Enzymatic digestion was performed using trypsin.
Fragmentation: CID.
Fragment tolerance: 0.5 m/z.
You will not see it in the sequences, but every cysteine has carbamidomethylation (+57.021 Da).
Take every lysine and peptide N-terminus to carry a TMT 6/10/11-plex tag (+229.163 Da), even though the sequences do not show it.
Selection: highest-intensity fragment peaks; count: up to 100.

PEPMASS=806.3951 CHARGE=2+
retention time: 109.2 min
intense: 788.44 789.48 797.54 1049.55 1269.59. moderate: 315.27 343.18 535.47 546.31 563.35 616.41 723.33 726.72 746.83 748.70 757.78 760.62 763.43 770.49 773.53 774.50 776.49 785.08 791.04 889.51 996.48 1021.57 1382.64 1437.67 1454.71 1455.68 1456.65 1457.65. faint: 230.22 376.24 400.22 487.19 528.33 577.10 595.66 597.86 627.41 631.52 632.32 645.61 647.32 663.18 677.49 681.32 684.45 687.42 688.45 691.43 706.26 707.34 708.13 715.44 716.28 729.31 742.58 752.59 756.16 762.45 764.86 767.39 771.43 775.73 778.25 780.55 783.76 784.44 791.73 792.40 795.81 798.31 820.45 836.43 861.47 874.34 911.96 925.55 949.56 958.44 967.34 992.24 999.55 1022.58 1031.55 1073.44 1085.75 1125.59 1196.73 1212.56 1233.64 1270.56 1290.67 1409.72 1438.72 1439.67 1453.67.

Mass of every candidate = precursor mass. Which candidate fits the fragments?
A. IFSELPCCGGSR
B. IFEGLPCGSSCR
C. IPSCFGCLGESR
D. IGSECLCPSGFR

D; IGSECLCPSGFR.

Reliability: 99%
Matched peaks: a1 315.27, b1 343.18, b2 400.22, y5-NH3 546.31, y5 563.35, b4 616.41, y6 723.33, b5 776.49, precursor-H2O(2+) 797.54, y7 836.43, a6 861.47, b6 889.51, y8 996.48, a7 1021.57, b7-H2O 1031.55, b7 1049.55, y9 1125.59, y10 1212.56, b9 1233.64, y11 1269.59, y11 13C 1270.56, b10 1290.67, a11 1409.72, b11 1437.67, b11 13C 1438.72